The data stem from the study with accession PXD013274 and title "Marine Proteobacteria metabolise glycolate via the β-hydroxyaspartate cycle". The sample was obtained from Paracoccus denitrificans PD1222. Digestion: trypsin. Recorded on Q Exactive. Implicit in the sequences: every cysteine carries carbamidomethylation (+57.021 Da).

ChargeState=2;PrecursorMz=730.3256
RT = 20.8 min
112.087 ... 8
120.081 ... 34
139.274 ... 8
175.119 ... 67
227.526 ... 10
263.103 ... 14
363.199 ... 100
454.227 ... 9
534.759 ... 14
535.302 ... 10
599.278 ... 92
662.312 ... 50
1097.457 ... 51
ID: FDESYRPSDSTR (90%)
PTMs: none; Error: -0.6 ppm; Backbone bonds with an ion: 5 of 11; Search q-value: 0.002; From protein: DUF1852 domain-containing protein (Pden_1354, A1B1R2); Location: 14-25
Explained peaks:
m/z 175.119: y1
m/z 363.199: y3
m/z 662.312: y6
m/z 534.759: y9(2+)
m/z 599.278: y10(2+)
m/z 263.103: b2
m/z 1097.457: b9
m/z 112.087: Imm-R-17
m/z 120.081: Imm-F